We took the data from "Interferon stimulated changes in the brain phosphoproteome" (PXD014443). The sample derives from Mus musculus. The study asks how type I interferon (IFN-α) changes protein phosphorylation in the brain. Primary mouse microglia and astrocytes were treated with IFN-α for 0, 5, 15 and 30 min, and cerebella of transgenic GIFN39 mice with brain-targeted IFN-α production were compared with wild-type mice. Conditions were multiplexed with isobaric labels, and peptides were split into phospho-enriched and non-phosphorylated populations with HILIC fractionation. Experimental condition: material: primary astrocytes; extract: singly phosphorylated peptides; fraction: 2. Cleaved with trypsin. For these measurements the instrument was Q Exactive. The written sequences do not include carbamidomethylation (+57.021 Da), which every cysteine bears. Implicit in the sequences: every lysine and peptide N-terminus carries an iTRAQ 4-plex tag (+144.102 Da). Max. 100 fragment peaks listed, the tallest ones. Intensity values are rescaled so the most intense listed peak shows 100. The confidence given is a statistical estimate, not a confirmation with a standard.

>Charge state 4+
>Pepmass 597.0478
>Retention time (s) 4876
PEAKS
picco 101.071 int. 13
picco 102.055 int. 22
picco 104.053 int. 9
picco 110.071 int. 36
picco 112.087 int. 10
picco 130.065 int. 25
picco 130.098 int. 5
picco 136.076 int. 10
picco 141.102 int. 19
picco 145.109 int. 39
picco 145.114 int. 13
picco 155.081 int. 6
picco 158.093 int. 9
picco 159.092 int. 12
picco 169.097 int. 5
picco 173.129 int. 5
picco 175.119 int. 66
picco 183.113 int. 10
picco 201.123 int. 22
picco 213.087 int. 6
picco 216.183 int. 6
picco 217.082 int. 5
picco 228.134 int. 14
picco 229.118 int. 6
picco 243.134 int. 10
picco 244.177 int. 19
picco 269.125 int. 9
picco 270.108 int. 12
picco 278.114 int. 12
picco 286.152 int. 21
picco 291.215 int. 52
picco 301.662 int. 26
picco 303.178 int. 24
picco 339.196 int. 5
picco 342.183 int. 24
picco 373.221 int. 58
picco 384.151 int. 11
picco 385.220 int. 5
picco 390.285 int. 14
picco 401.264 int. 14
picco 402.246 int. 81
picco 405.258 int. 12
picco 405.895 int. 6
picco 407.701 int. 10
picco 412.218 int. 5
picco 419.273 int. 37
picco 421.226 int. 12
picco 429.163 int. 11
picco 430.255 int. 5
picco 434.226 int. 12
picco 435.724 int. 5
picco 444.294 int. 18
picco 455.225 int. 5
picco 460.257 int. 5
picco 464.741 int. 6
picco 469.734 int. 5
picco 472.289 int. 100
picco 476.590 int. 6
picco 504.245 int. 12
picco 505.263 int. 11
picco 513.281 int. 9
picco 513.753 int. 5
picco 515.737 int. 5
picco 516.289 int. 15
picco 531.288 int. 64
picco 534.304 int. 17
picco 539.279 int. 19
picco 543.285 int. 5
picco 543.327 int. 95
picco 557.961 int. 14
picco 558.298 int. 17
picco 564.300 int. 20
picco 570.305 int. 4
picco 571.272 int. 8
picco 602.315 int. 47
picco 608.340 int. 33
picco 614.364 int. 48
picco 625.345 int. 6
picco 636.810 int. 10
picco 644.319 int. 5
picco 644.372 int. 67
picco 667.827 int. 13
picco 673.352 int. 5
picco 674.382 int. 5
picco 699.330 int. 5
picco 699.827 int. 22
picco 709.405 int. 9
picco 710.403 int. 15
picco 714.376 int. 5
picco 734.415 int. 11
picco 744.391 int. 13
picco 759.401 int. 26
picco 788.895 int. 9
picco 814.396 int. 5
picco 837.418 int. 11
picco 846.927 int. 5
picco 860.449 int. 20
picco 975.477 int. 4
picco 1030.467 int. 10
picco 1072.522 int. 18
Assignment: VEVAAPAHRGT(ph)PDTDLEVQR
Confidence: secure
Modified residues: phosphorylation on T11
Share of listed intensity explained: 58%
Backbone bonds with an ion: 15 of 19
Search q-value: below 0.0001
Protein: Ataxin-1-like (Atxn1l, P0C7T6)
Protein positions: 318-337
Species: Mus musculus
Observed mass: 2384.162 Da
Residues the ladder does not order: P6-H8, R9-T11
Labelled peaks:
| m/z | ion |
|---|---|
| 101.071 | Imm-Q |
| 102.055 | Imm-E |
| 110.071 | Imm-H |
| 112.087 | Imm-R-NH3 |
| 141.102 | int(AP-CO) |
| 145.109 | cleaved tag |
| 158.093 | y1-NH3 |
| 169.097 | int(AP) |
| 175.119 | y1 |
| 201.123 | int(EV-CO) |
| 213.087 | int(PD) |
| 216.183 | a1 |
| 217.082 | int(DT) |
| 228.134 | int(VQ) |
| 229.118 | int(EV) |
| 243.134 | int(LE) |
| 244.177 | b1 |
| 286.152 | y2-NH3 |
| 303.178 | y2 |
| 373.221 | b2 |
| 385.220 | y3-NH3 |
| 402.246 | y3 |
| 429.163 | int(PDTD) |
| 444.294 | a3 |
| 460.257 | b8^2+ |
| 472.289 | b3 |
| 513.281 | y4-H2O |
| 531.288 | y4 |
| 543.327 | b4 |
| 608.340 | b11-H3PO4^2+ |
| 614.364 | b5 |
| 644.372 | y5 |
| 714.376 | b13-H3PO4^2+ |
| 759.401 | y6 |
| 788.895 | y14-H3PO4^2+ |
| 837.418 | y15-H3PO4^2+ |
| 860.449 | y7 |
| 975.477 | y8 |
| 1072.522 | y9 |